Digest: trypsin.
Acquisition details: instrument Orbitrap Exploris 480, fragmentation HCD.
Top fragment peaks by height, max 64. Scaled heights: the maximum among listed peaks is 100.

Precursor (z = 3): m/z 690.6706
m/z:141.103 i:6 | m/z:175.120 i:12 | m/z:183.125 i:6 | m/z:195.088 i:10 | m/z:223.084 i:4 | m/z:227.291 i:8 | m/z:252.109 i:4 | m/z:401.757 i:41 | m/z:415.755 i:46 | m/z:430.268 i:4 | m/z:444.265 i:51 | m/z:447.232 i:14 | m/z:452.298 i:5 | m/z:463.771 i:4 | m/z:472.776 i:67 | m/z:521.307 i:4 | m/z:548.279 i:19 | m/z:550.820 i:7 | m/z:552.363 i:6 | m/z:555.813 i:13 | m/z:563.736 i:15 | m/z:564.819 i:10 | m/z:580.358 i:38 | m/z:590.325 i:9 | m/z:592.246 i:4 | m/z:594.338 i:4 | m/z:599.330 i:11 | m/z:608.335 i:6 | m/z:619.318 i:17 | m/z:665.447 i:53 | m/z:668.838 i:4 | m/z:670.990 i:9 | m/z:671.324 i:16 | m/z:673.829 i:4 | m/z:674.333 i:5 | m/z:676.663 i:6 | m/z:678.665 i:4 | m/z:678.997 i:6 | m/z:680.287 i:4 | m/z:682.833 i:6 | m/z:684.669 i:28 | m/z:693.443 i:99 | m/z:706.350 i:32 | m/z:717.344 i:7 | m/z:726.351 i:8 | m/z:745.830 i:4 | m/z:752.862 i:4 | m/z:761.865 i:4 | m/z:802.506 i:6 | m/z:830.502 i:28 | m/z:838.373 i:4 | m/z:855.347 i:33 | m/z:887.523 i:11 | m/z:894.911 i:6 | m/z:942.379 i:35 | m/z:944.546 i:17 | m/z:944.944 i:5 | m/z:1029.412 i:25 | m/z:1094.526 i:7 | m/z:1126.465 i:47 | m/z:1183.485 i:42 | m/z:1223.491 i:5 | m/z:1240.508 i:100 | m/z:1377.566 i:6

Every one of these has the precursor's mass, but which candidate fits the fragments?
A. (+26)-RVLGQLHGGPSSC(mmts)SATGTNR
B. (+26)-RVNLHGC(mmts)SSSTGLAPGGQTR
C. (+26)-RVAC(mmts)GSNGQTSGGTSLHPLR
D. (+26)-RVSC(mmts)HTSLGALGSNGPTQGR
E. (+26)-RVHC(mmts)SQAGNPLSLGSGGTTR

Chosen: A ((+26)-RVLGQLHGGPSSC(mmts)SATGTNR).

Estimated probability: 85%
Labelled peaks: 175.12 (y1+) | 447.23 (y4+) | 548.28 (y5+) | 619.32 (y6+) | 706.35 (y7+) | 855.35 (y8+) | 942.38 (y9+) | 1029.41 (y10+) | 1126.47 (y11+) | 563.74 (y11++) | 1183.49 (y12+) | 592.25 (y12++) | 1240.51 (y13+) | 1377.57 (y14+) | 745.83 (y15++) | 838.37 (y17++) | 894.91 (y18++) | 183.13 (b1+) | 452.30 (b4+) | 580.36 (b5+) | 693.44 (b6+) | 830.50 (b7+) | 415.76 (b7++) | 887.52 (b8+) | 444.27 (b8++) | 944.55 (b9+) | 472.78 (b9++) | 521.31 (b10++) | 564.82 (b11++) | 608.34 (b12++) | 682.83 (b13++) | 726.35 (b14++) | 761.87 (b15++) | 1223.49 (y13-NH3+) | 680.29 (y14-H2O++) | 463.77 (b9-H2O++) | 555.81 (b11-H2O++) | 599.33 (b12-H2O++) | 673.83 (b13-H2O++) | 717.34 (b14-H2O++) | 752.86 (b15-H2O++) | 552.36 (a5+) | 665.45 (a6+) | 802.51 (a7+) | 684.67 (p-H2O+++) | 195.09 (int HG) | 252.11 (int HGG) | 674.33 (b13-H2O++ isotope)